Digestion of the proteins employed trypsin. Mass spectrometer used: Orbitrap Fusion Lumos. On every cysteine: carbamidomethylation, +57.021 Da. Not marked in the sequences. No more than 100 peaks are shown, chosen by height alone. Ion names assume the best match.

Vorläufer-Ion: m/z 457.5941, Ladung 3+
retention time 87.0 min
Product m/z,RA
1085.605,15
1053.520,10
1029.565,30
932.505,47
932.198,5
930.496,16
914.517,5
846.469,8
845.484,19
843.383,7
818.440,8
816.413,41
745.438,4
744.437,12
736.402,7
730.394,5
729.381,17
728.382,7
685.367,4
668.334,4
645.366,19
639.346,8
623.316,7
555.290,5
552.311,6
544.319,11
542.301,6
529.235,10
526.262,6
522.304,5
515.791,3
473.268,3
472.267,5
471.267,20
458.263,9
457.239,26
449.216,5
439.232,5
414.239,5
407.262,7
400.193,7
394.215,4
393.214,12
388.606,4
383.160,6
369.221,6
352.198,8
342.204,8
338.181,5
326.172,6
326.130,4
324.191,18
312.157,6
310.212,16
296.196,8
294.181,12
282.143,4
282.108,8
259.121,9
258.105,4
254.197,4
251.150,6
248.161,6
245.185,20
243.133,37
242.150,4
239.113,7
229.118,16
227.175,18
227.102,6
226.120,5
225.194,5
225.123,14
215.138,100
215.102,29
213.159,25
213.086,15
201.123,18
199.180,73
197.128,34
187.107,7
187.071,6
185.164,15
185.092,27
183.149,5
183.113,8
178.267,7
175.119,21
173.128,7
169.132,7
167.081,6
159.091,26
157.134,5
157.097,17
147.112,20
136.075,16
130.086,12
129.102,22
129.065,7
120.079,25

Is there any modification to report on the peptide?
Negative.

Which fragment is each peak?
ion	m/z
y1 +K	147.11
y2 +F	294.18
y3 +L	407.26
y4 +H	544.32
y5 +T	645.37
y6 +V	744.44
y7 +T	845.48
y8 +S	932.51
y9 +P	1029.57
b2 +LL	227.18
b3 +D	342.20
y1-18	129.10
y1-17	130.09
y7-18^2+	414.24
y8-18	914.52
b3-18	324.19
a2	199.18
int. LDP	326.17
int. VTH	338.18
int. THL	352.20
int. PSTVTH	623.32
Imm-F	120.08
y6 M+1	745.44

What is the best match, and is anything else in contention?
LLDPSTVTHLFK (prob. 99%)